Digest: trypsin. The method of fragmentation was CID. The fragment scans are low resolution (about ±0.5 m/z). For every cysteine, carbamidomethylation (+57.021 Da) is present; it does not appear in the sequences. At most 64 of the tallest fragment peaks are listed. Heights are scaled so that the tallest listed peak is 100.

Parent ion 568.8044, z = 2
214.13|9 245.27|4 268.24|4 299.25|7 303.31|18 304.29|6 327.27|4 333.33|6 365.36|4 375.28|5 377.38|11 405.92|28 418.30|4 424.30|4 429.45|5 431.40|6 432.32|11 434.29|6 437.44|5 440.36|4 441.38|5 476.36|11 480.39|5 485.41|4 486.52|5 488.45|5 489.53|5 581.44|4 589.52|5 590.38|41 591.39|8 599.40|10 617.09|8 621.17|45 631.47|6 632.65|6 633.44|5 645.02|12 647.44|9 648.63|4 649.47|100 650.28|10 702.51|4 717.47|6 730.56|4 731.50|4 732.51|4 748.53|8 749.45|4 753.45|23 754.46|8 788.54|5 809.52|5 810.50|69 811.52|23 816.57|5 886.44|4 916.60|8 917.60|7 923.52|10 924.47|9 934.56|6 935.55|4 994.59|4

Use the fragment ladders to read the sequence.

At charge 2+, a precursor m/z of 568.8044 gives a neutral mass of 1135.594 Da.

We read the y series from the C-terminus, starting from water plus a proton (19.018):
y2 303.31: +284.29 = a gap that fits F + H, or H + M(+15.99), or K/Q + R (order open)
y3 432.32: +129.01 = E
y5 590.38: +158.06 = a gap that fits A + S, or G + T (order open)
y6 753.45: +163.07 = Y
y7 810.50: +57.05 = G
y8 923.52: +113.02 = L/I
y9 994.59: +71.07 = A
From the end of the y ladder to the whole peptide (MH+): 142.01 = perhaps A + A

The b ladder begins at 1.007 (a proton) and is read from the N-terminus:
b 214.13: +213.12 = a gap that fits G + R, or N + V (order open)
b 327.27: +113.14 = L/I

Combined: [142.01]ALGY[158.06]E[284.29]. These steps give only the mass of each gap. Each L may be isoleucine.

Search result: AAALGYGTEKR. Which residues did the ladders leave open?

Gap 142.01 -> AA (142.074)
Gap 158.06 -> GT (158.069)
Gap 284.29 -> KR (284.196)
Its calculated mass is 1135.599 Da, and the precursor gives 1135.594.

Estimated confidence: 0.99
Explained peaks: 810.50 (y7) | 590.38 (y5) | 405.92 (y7^2) | 811.52 (y7 13C) | 753.45 (y6) | 303.31 (y2) | 432.32 (y3) | 377.38 (y6^2) | 923.52 (y8) | 214.13 (b3) | 591.39 (y5 13C) | 754.46 (y6 13C) | 299.25 (a4) | 934.56 (a10) | 994.59 (y9) | 327.27 (b4)